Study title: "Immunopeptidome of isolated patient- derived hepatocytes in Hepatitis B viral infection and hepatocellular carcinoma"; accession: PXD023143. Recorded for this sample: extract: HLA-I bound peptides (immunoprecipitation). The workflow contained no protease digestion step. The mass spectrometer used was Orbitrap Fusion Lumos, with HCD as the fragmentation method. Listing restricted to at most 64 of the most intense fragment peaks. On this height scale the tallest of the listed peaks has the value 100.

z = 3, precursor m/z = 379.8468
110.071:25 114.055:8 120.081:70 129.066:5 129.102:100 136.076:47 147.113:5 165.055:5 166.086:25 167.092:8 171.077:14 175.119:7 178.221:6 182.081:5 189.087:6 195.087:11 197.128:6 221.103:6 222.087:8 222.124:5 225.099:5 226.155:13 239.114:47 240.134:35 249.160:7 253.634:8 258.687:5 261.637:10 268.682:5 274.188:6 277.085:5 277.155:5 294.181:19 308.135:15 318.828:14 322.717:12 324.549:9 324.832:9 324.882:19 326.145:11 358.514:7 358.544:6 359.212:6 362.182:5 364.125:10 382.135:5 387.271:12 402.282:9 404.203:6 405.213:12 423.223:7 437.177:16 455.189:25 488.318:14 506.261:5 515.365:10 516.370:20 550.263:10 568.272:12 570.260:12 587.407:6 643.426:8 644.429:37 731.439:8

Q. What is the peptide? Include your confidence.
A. THSELM(ox)EKF (near certain)

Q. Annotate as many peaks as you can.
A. 166.086 = y1, 294.181 = y2, 423.223 = y3, 570.260 = y4, 239.114 = b2, 326.145 = b3, 455.189 = b4, 568.272 = b5, 277.155 = y2-NH3, 405.213 = y3-H2O, 506.261 = y4-CH4SO, 221.103 = b2-H2O, 308.135 = b3-H2O, 437.177 = b4-H2O, 550.263 = b5-H2O, 358.514 = precursor-CH4SO³⁺, 110.071 = Imm-H, 120.081 = Imm-F

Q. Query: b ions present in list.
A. b2, b3, b4 and b5.

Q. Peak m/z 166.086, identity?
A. Peak at m/z 166.086, assigned y1: the last residue (F), charge 1+.